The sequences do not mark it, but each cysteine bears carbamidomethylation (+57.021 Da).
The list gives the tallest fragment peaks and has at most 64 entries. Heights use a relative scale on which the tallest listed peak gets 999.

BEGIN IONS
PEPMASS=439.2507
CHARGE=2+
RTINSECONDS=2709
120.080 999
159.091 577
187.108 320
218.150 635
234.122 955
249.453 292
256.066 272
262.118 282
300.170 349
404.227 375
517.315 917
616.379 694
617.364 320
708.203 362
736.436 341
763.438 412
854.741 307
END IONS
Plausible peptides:
  NFVLWAK 0.99
Elemental formula: C44H64N10O9; Precursor mass error: +1.2 ppm; Share of listed intensity explained: 74%; Bonds covered: 5 of 6; Organism: Caenorhabditis elegans; Measured neutral mass: 876.487 Da
Ions assigned: 120.080 -> immonium F, 159.091 -> immonium W, 218.150 -> y2, 234.122 -> a2, 262.118 -> b2, 300.170 -> internal LW, 404.227 -> y3, 517.315 -> y4, 616.379 -> y5, 763.438 -> y6

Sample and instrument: Material from Caenorhabditis elegans was analysed. Sample details: material: embryos; treatment: heat stress (26 °C); extract: GFP-Trap immunoprecipitation. Digestion was done with trypsin. Instrument and fragmentation method: Orbitrap Exploris 480, HCD.